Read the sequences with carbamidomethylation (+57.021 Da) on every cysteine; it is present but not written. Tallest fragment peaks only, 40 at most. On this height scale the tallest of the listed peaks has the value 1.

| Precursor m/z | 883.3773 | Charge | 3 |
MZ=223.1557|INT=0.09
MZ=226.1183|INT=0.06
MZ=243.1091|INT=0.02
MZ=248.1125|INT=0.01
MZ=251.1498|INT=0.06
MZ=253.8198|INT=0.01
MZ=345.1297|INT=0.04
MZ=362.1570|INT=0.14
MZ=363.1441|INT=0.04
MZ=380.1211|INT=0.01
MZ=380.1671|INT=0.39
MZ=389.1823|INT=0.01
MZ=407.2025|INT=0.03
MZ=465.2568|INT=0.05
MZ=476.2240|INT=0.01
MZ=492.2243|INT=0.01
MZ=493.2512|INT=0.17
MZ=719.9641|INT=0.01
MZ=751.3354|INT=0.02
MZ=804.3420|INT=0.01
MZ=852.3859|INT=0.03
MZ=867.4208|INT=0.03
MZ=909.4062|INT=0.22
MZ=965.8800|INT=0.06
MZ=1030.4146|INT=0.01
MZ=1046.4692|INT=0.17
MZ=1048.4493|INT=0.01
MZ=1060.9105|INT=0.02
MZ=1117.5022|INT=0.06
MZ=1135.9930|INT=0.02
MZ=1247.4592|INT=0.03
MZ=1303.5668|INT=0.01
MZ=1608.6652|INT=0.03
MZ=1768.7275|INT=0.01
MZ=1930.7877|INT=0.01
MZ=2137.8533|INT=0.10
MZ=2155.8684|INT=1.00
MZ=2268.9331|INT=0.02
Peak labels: y_4 at 492.22, y_7 +TSA at 751.34, y_8 +T at 852.39, y_9 +G at 909.41, y_10 +H at 1046.47, y_11 +A at 1117.50, y_12 +W at 1303.57, y_15 2+ +GSC at 804.34, y_17 +YC at 1930.79, y_17 2+ at 965.88, y_19 +PQ at 2155.87, y_20 +I at 2268.93, b_2 +NQ at 243.11, b_3 +H at 380.17, b_4 +I at 493.25, y_19-H2O at 2137.85, b_3-H2O at 362.16, b_3-NH3 at 363.14, b_4-NH3 at 476.22, a_4 at 465.26, internal-HI-CO at 223.16, internal-PQ at 226.12, internal-HI at 251.15, internal-PQY at 389.18
Peptide matches: {"NQHIPQYCGSCWAHGTTSAMADR": "99%"}
Modifications: only the fixed ones
Calculated monoisotopic mass: 2647.1115 Da
Mass error: -0.5 ppm
Bonds covered: 12 of 22
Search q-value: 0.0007
Stretches of unproven order: N1-Q2, P5-Q6, Y7-C8, G9-C11, T17-A19, M20-R23

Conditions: Taxonomy: Nematostella vectensis. Enzyme: trypsin. The peptides were measured on Q Exactive. Processing: isotope clusters collapsed and converted to charge 1; other peaks left as measured.